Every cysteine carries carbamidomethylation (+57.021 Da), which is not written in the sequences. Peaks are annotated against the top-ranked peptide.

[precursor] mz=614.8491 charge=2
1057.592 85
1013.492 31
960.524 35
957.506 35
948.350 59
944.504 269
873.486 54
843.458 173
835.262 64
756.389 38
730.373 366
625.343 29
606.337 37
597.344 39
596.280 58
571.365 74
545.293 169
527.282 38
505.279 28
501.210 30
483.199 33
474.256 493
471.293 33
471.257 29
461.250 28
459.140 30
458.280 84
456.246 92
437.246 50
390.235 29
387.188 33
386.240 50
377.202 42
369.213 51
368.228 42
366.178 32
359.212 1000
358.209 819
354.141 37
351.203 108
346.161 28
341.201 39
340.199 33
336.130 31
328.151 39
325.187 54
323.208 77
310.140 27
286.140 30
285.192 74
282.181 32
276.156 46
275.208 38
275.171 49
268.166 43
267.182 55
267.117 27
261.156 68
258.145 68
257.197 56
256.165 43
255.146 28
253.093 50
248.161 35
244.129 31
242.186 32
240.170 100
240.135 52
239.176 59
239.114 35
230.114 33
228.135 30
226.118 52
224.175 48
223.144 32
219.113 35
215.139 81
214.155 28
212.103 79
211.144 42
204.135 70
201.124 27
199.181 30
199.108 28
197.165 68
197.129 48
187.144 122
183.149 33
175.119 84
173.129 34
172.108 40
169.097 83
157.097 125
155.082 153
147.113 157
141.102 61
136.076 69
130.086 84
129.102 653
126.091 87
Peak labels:
ion	m/z
y1-H2O	129.102
y4	474.256
y7	730.373
y9	944.504
y8	843.458
y5	545.293
y1	147.113
y4-H2O	456.246
y10	1057.592
y1-NH3	130.086
b2	285.192
y2-H2O	258.145
a2	257.197
b2-H2O	267.182
b3-NH3	369.213
b3	386.240
y2	276.156
b2-NH3	268.166
y3	377.202
b3-H2O	368.228
b1	172.108
internal PTE	328.151
y5-H2O	527.282
p-NH3++	606.337
internal PTE-H2O	310.140
Plausible peptides:
  [+43.0058]-KITIGQAPTEK - 99%
PTMs: carbamylation on the N-terminus; Formula: C53H93N15O18; Monoisotopic mass: 1227.6823 Da; Share of listed intensity explained: 37%; Cleavages seen: 9 of 10; Source protein: C-1-tetrahydrofolate synthase, cytoplasmic (MTHFD1, P11586); Position in protein: 543-553; Residues whose order the peaks leave open: G5-Q6

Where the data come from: Sample: Homo sapiens. Sample details: clinical group: histologically normal; time: fetal; material: ovary; extract: basic reversed-phase peptide fractionation; method: basic reversed-phase fractionation, LTQ Orbitrap Elite; fraction: 14. Digestion enzyme: trypsin. MS/MS fragmentation: HCD.